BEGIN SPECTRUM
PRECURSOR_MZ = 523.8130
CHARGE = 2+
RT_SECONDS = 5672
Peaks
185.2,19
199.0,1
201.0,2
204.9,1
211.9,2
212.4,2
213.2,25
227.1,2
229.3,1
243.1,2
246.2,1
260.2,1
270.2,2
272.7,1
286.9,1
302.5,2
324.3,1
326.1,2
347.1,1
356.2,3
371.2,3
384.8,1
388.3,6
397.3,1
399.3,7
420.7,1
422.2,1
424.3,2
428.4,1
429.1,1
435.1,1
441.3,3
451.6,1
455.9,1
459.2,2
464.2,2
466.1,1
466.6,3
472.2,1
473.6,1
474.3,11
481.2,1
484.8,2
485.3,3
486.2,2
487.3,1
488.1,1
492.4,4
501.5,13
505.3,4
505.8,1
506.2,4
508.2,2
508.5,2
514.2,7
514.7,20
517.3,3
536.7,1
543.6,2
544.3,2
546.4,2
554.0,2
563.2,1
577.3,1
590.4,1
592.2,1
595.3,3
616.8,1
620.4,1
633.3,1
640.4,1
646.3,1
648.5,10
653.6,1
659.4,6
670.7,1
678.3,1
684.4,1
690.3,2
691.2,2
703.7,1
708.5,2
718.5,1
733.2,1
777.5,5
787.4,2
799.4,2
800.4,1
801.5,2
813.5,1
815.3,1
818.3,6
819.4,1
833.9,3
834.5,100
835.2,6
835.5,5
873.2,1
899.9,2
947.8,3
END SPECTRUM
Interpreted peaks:
- 388.3: y4
- 501.5: y5
- 648.5: y6
- 777.5: y7
- 834.5: y8
- 474.3: y9²⁺
- 213.2: b2
- 399.3: b4
- 546.4: b5
- 659.4: b6
- 185.2: a2
- 514.7: precursor-H2O²⁺
Possible identities:
- VLGEFLGALK, secure, 99%
Modifications: none
Elemental formula: C50H83N11O13
Calculated mass: 1045.6172 Da
Share of listed intensity explained: 58%
Cleavages seen: 6 of 9
From protein: Uncharacterized protein (AB1Y20_003522, A0AB34J5I8)
Organism: Prymnesium parvum
Observed mass: 1045.611 Da
Order not fixed by the main ion series: G7-K10

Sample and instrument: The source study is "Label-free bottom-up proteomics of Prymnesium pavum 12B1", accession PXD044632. Sample: Prymnesium parvum. Sample details: strain: 12B1; material: lyophilized cell pellet; extract: tryptic peptides (urea/SDS lysate). The digest was prepared with trypsin. MS/MS on Orbitrap Fusion, fragmentation by CID. Low-resolution MS/MS; allow 0.5 m/z on fragment masses.